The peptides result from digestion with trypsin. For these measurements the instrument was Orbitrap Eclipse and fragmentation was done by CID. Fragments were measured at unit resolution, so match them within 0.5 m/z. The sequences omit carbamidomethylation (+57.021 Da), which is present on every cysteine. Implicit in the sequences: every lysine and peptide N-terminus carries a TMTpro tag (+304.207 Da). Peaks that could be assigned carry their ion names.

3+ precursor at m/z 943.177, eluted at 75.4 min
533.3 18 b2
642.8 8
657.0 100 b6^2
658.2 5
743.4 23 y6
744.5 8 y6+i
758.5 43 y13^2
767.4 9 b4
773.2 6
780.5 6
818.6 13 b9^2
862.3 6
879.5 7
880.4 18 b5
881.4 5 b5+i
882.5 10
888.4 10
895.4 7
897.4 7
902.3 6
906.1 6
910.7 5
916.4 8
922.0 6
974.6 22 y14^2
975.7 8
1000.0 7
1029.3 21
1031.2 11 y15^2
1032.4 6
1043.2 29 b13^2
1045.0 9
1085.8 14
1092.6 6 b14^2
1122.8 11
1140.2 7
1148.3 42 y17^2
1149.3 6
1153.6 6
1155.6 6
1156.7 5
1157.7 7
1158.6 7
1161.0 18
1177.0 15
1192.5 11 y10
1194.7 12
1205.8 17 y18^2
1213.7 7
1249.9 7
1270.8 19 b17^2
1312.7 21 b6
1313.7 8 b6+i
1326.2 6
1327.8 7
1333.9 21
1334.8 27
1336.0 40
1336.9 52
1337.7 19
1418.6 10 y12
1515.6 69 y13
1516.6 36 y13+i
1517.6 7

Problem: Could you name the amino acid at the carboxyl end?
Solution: Arginine (R)

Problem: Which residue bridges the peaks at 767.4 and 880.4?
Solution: Taking the difference yields 113.0, in agreement with leucine or isoleucine (L/I), residue mass 113.1.

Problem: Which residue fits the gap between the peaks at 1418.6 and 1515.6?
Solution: The difference is 97.0, which corresponds to proline (P), residue mass 97.1.

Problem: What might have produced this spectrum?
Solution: LDSFIKPPECSSDVNLELR
Confidence: very strong, 99%

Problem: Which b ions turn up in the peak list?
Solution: b2, b4, b5, b6, b9, b13, b14 and b17.